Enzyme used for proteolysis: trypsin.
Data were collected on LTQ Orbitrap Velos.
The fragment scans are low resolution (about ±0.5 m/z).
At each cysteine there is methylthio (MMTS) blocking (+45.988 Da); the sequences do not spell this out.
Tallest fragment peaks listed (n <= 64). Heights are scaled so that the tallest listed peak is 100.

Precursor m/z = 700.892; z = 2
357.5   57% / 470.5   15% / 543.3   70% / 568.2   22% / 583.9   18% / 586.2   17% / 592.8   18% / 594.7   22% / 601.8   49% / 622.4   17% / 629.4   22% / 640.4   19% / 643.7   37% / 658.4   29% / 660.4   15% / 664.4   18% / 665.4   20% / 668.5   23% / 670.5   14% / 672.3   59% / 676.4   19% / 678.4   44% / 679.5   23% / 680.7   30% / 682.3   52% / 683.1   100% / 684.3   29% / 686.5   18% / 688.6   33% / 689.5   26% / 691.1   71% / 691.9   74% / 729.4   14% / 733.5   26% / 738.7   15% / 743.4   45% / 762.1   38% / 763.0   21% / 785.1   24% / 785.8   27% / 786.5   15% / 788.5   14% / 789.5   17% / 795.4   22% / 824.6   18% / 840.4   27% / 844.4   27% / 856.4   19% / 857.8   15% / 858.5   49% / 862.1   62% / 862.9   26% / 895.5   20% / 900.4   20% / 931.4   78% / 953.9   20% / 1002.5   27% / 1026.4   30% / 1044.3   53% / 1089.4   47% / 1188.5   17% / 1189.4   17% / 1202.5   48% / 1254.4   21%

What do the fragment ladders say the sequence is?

With a charge of 2+, the precursor at m/z 700.892 amounts to 1399.769 Da as a neutral molecule.

y series (read from the C-terminus; start 19.018, water plus a proton):
y ion 543.3: +524.3 = residues left unassigned
y ion 672.3: +129.0 = E
y ion 743.4: +71.1 = A
y ion 844.4: +101.0 = T
y ion 931.4: +87.0 = S
y ion 1002.5: +71.1 = A
y ion 1089.4: +86.9 = S
y ion 1202.5: +113.1 = L/I
How far from the last y ion to MH+? 198.3 = tentatively P + T, or V + V, order unknown

The b ladder begins at 1.007 (a proton) and is read from the N-terminus:
b ion 470.5: +469.5 = residues left unassigned
b ion 658.4: +187.9 = tentatively G + M, or S + T, order unknown
b ion 729.4: +71.0 = A
b ion 858.5: +129.1 = E
b ion 1044.3: +185.8 = W
Interval from the last b ion to the full peptide (MH+ less H2O): 338.5 = residues left unassigned

Putting the steps together: [198.3]LSASTAEW[338.5]. This is not a full sequence. L stands for leucine or isoleucine, which have the same mass.

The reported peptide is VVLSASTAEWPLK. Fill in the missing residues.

198.3 = VV (calculated 198.137)
338.5 = PLK (calculated 338.232)
The whole peptide comes to 1399.771 Da, against 1399.769 measured.

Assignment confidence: 0.99
Interpreted peaks:
mz,ion
470.5,b5
543.3,y4
601.8,y11++
640.4,b7-H2O
658.4,b7
672.3,y5
691.9,precursor-H2O++
729.4,b8
743.4,y6
840.4,b9-H2O
844.4,y7
858.5,b9
931.4,y8
1002.5,y9
1026.4,b10-H2O
1044.3,b10
1089.4,y10
1202.5,y11